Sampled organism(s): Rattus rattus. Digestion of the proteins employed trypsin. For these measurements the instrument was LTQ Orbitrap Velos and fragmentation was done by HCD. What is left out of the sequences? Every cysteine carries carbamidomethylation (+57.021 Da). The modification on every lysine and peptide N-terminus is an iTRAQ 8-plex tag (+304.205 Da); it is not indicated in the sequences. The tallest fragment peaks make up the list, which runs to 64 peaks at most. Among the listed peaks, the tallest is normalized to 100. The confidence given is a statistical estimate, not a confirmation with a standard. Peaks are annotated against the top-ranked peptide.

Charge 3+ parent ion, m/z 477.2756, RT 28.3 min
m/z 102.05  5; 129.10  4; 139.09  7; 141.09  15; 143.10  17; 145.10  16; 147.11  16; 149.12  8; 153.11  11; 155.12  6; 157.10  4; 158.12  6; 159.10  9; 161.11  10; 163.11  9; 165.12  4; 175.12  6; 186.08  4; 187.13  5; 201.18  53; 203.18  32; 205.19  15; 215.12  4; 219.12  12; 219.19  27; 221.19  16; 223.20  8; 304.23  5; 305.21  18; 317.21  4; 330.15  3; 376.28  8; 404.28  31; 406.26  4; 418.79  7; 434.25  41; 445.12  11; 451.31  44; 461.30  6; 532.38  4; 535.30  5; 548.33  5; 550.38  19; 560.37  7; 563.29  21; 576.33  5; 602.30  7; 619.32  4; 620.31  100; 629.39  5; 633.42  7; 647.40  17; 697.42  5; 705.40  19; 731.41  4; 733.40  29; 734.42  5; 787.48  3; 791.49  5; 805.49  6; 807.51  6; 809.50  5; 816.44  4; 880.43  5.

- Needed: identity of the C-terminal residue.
  K, lysine.

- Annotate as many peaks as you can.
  {"451.31": "y1", "550.38": "y2", "697.42": "y3", "434.25": "b1", "563.29": "b2", "620.31": "b3", "733.40": "b4", "880.43": "b5", "532.38": "y2-18", "633.42": "y3-64", "602.30": "b3-18", "816.44": "b5-64", "406.26": "a1", "535.30": "a2", "705.40": "a4", "102.05": "immonium E", "305.21": "whole tag", "734.42": "b4 isotope"}

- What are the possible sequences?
  EEGIM(+15.99)VK, probability 99%

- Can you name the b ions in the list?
  b1, b2, b3, b4 and b5.